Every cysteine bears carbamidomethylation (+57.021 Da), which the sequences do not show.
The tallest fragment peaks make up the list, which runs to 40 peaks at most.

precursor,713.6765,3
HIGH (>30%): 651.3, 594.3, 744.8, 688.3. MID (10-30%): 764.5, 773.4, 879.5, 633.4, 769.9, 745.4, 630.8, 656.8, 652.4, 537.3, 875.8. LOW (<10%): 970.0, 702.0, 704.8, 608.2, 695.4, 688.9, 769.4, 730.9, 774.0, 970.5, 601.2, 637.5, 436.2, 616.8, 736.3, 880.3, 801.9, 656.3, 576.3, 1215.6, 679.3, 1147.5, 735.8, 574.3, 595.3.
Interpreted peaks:
- y3 +NFR, 436.2
- y4 +T, 537.3
- y5 +G, 594.3
- y6 +G, 651.3
- y7 +L, 764.5
- y8 +D, 879.5
- y18^2+, 970.0
- b11, 1147.5
- b11^2+, 574.3
- b12^2+ +L, 630.8
- b13^2+ +D, 688.3
- b14^2+ +L, 744.8
- b15^2+ +G, 773.4
- b16^2+ +G, 801.9
- y5-H2O, 576.3
- y6-H2O, 633.4
- y5 M+1, 595.3
- y6 M+1, 652.4
- y8 M+1, 880.3
Match: VTGNEAGHFYALDLGGTNFR 0.90
Theoretical neutral mass: 2138.0181 Da; Precursor mass error: -4.9 ppm; Share of listed intensity explained: 70%; Bond coverage: 8 of 19; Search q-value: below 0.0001; Observed mass: 2138.008 Da

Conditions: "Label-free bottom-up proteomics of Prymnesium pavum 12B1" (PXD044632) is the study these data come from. Species: Prymnesium parvum. Recorded for this sample: strain: 12B1; material: lyophilized cell pellet; extract: tryptic peptides (urea/SDS lysate). The protease here was trypsin. Data were collected with CID fragmentation on Orbitrap Fusion. Low-resolution MS/MS; allow 0.5 m/z on fragment masses.